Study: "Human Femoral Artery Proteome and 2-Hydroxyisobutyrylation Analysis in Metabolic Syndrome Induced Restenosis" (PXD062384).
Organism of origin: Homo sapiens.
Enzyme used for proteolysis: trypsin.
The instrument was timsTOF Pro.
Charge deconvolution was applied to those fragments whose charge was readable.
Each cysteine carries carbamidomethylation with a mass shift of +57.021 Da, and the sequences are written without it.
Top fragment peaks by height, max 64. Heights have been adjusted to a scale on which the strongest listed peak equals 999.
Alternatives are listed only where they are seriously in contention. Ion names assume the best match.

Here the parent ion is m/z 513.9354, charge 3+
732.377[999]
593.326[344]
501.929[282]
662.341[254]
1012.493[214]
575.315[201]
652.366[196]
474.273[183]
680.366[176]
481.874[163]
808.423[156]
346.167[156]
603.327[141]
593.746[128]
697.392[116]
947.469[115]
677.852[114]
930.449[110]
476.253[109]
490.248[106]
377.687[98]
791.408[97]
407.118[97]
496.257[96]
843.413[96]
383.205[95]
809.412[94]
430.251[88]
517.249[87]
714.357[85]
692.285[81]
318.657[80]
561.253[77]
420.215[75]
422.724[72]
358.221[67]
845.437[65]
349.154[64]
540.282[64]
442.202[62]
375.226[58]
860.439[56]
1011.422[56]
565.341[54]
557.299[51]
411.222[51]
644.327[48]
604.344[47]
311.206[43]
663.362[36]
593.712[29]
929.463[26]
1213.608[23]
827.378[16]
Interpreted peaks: {"y3": 375.23, "y5": 603.33, "y6": 732.38, "y7": 860.44, "y8": 947.47, "b5": 593.33, "b6": 680.37, "b7": 808.42, "y6-H2O": 714.36, "y7-NH3": 843.41, "y8-H2O": 929.46, "y8-NH3": 930.45, "b3-H2O": 311.21, "b4-H2O": 474.27, "b5-H2O": 575.32, "b6-H2O": 662.34, "b7-NH3": 791.41, "a6": 652.37}
First choice: KVTYTSQEDLVEK - good
PTMs: none | Mass error: +1.0 ppm | Backbone bonds with an ion: 5 of 12 | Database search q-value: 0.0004 | Observed mass: 1538.784 Da | Specificity: one end was not made by the enzyme